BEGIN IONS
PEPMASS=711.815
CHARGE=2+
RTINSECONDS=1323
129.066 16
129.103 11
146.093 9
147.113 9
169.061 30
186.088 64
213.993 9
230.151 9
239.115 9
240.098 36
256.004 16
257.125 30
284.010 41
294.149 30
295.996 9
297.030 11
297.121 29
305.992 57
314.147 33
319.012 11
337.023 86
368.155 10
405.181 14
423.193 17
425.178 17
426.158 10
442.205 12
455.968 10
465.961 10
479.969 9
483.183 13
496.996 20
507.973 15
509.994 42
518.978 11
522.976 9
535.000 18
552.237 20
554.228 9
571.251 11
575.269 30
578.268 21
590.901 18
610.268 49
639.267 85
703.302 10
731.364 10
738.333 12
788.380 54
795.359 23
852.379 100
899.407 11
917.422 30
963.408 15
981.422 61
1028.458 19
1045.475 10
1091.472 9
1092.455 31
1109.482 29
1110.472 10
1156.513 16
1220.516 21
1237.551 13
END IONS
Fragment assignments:
147.113  y(1) +K
294.149  y(2) +M[Oxidation]
423.193  y(3) +E
552.237  y(4) +E
639.267  y(5) +S
738.333  y(6) +V
795.359  y(7) +G
852.379  y(8) +G
981.422  y(9) +E
1109.482  y(10) +Q
1237.551  y(11) +Q
186.088  b(2) +GQ
314.147  b(3) +Q
442.205  b(4) +Q
571.251  b(5) +E
129.103  y(1)-H2O
230.151  y(2)-CH4SO
405.181  y(3)-H2O
575.269  y(5)-CH4SO
731.364  y(7)-CH4SO
788.380  y(8)-CH4SO
917.422  y(9)-CH4SO
963.408  y(9)-H2O
1091.472  y(10)-H2O
1092.455  y(10)-NH3
1220.516  y(11)-NH3
169.061  b(2)-NH3
297.121  b(3)-NH3
425.178  b(4)-NH3
703.302  precursor-NH3 2+
257.125  internal-QQ
Call: GQQQEGGVSEEM[Oxidation]K - confident
Elemental formula: C55H91N17O25S
Matched intensity: 57%
Backbone bonds with an ion: 11 of 12
Protein: Raftlin (RFTN1, Q14699)
Species: Homo sapiens
Observed mass: 1421.615 Da
Stretches of unproven order: G1-Q2

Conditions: The biological source of the sample is Homo sapiens. Spectra were acquired by HCD fragmentation.